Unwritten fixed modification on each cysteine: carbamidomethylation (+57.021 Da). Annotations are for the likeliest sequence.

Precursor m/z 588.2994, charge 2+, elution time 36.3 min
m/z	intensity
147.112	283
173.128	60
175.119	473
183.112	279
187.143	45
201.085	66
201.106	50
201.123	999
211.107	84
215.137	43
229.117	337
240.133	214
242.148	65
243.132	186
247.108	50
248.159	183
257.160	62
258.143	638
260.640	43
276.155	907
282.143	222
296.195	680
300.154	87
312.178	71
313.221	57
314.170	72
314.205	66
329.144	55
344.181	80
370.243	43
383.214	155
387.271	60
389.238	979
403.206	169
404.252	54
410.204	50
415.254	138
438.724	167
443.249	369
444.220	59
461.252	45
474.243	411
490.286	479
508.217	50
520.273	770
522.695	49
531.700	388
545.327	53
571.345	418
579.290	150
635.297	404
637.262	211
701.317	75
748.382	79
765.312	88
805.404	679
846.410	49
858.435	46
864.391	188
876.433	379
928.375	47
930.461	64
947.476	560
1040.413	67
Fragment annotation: 175.119 -> y1+ +R; 312.178 -> y2+ +H; 383.214 -> y3+ +A; 520.273 -> y4+ +H; 635.297 -> y5+ +D; 748.382 -> y6+ +L; 805.404 -> y7+ +G; 403.206 -> y7++; 876.433 -> y8+ +A; 438.724 -> y8++; 947.476 -> y9+ +A; 474.243 -> y9++; 229.117 -> b2+ +EV; 300.154 -> b3+ +A; 858.435 -> y8-H2O+; 211.107 -> b2-H2O+; 282.143 -> b3-H2O+; 410.204 -> b5-H2O+; 846.410 -> b9-H2O+; 201.123 -> a2+; 579.290 -> p-H2O++; 242.148 -> int VAA
Likeliest peptide: EVAAGLDHAHR (prob. 99%)
Modified residues: none
Chemical formula: C49H78N18O16
Matched intensity: 44%
Bonds covered: 9 of 10
Measured neutral mass: 1174.584 Da
Stretches of unproven order: E1-V2

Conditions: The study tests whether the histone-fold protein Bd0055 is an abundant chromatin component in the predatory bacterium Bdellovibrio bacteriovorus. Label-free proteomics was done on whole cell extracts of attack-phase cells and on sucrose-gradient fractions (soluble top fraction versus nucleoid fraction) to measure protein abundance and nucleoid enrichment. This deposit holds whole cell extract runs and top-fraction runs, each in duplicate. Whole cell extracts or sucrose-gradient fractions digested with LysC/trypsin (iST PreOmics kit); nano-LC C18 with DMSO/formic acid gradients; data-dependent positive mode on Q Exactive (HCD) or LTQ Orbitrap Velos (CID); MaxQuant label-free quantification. The sample: organism: Bdellovibrio bacteriovorus; material: cells; extract: whole cell extract; method: Q Exactive, HCD, 120 min gradient. The protein sample was treated with trypsin for digestion. Ions fragmented via HCD.